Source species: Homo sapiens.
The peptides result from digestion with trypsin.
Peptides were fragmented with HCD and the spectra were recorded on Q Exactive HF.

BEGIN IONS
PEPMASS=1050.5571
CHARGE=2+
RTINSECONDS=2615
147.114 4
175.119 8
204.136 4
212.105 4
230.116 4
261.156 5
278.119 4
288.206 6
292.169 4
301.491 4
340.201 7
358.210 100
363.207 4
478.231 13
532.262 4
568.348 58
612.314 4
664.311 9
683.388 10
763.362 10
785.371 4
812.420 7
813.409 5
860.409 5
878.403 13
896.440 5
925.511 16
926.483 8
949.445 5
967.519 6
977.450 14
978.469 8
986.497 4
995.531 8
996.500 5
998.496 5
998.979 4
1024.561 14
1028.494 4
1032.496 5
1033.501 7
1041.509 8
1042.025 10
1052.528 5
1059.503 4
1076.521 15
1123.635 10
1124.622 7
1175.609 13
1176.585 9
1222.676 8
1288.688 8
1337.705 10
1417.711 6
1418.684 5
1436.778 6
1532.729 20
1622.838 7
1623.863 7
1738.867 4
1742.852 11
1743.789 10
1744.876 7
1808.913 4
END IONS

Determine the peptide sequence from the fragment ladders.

Precursor m/z 1050.5571, charge 2+, neutral mass 2099.100 Da.

The y ladder begins at 19.018 (water plus a proton) and is read from the C-terminus:
y1 147.114: +128.096 = K
y2 204.136: +57.022 = G
y3 261.156: +57.020 = G
y4 358.210: +97.054 = P
y6 568.348: +210.138 = perhaps L/I + P (order unknown)
y8 812.420: +244.072 = perhaps D + E, or M(+15.99) + P (order unknown)
y9 925.511: +113.091 = L/I
y10 1024.561: +99.050 = V
y11 1123.635: +99.074 = V
y(n) 1808.913: +685.278 = unidentified residues
What remains between the final y ion and the whole peptide (MH+)? 291.19 = unidentified residues

Stepping through the b ions from the N-terminus, beginning from a proton (1.007):
b2 292.169: +291.162 = perhaps K + Y (order unknown)
b3 363.207: +71.038 = A
b4 478.231: +115.024 = D
b(n) 763.362: +285.131 = perhaps E + R, or V + W (order unknown)
b(n) 878.403: +115.041 = D
b(n) 1076.521: +198.118 = perhaps P + T, or V + V (order unknown)
b(n) 1175.609: +99.088 = V
b(n) 1288.688: +113.079 = L/I
b(n) 1417.711: +129.023 = E
b(n) 1532.729: +115.018 = D
b(n) 1742.852: +210.123 = perhaps L/I + P (order unknown)

Across the two ladders, b 878.403 to the complement of y 1123.635: 99.08 = V

These singly charged ions give only part of the sequence: {291.162}AD{285.131}DVVVLED{210.123}PGGK. Read L as L or I.

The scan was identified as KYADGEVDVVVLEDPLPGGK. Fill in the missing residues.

291.162 Da is KY, whose residues add up to 291.158.
285.131 Da is GEV, whose residues add up to 285.132.
210.123 Da is PL, whose residues add up to 210.137.
Whole peptide: calculated 2099.079 Da, measured 2099.100.

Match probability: 0.99
Identified fragments: [(147.114, "y1"), (204.136, "y2"), (261.156, "y3"), (358.210, "y4"), (568.348, "y6"), (812.420, "y8"), (925.511, "y9"), (1024.561, "y10"), (1123.635, "y11"), (1337.705, "y13"), (1436.778, "y14"), (1622.838, "y16"), (1808.913, "y18"), (986.497, "y19^2+"), (292.169, "b2"), (363.207, "b3"), (478.231, "b4"), (763.362, "b7"), (878.403, "b8"), (977.450, "b9"), (1076.521, "b10"), (1175.609, "b11"), (1288.688, "b12"), (1417.711, "b13"), (1532.729, "b14"), (1742.852, "b16"), (340.201, "y4-H2O"), (896.440, "y18-NH3^2+"), (1059.503, "b10-NH3"), (1042.025, "precursor-NH3^2+"), (212.105, "internal-PGG")]